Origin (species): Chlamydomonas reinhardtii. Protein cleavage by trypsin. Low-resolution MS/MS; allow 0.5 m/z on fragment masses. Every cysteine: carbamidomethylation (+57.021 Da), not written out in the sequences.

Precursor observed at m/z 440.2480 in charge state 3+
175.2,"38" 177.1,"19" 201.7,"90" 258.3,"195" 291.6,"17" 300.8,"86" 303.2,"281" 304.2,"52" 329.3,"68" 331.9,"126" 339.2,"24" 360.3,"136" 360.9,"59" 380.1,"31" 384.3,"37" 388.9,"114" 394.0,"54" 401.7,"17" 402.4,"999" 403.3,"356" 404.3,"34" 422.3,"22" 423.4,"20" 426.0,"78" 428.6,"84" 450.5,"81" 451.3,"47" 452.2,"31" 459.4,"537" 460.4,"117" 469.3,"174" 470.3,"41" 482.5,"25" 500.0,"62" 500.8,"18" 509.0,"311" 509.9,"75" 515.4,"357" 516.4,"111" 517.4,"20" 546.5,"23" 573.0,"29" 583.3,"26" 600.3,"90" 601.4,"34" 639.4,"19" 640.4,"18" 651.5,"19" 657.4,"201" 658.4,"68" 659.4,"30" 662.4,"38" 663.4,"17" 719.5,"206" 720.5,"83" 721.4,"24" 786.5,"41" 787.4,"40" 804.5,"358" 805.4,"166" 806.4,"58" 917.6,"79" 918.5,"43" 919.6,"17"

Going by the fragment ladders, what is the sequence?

Precursor m/z 440.2480 at 3+ works out to 1317.722 Da neutral mass.

From a start of water plus a proton (19.018), the y ions read from the C-terminal end:
y1 175.2: +156.2 = R
y2 303.2: +128.0 = K/Q
y3 402.4: +99.2 = V
y4 515.4: +113.0 = L/I
y5 662.4: +147.0 = F
y6 719.5: +57.1 = G
MH+ - last y ion: 599.2 = an open gap

The b-ion series, read from the N-terminus, with a start of 1.007 (one proton):
b ion 469.3: +468.3 = an open gap
b ion 600.3: +131.0 = M
b ion 657.4: +57.1 = G
b ion 804.5: +147.1 = F
b ion 917.6: +113.1 = L/I
From the final b ion to the whole peptide (MH+ minus water): 383.1 = an open gap

Combined: (468.3 Da)MGFLV(K/Q)R. These steps give only the mass of each gap. Each L may be isoleucine.

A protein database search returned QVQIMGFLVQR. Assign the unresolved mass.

QVQI accounts for the 468.3 gap (calc. 468.270).
The whole peptide comes to 1317.723 Da, against 1317.722 measured.

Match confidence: 99%
Peaks accounted for:
* 175.2 = y1
* 201.7 = y3++
* 258.3 = y4++
* 300.8 = b5++
* 303.2 = y2
* 329.3 = b6++
* 331.9 = y5++
* 339.2 = b3-NH3
* 360.3 = y6++
* 384.3 = y3-H2O
* 402.4 = y3
* 403.3 = y3 isotope
* 426.0 = y7++
* 450.5 = b8-H2O++
* 459.4 = b8++
* 469.3 = b4
* 470.3 = b4 isotope
* 482.5 = y8++
* 509.0 = b9++
* 515.4 = y4
* 516.4 = y4 isotope
* 546.5 = y9++
* 573.0 = b10++
* 600.3 = b5
* 601.4 = b5 isotope
* 657.4 = b6
* 658.4 = b6 isotope
* 662.4 = y5
* 663.4 = y5 isotope
* 719.5 = y6
* 720.5 = y6 isotope
* 786.5 = b7-H2O
* 804.5 = b7
* 805.4 = b7 isotope
* 917.6 = b8
* 918.5 = b8 isotope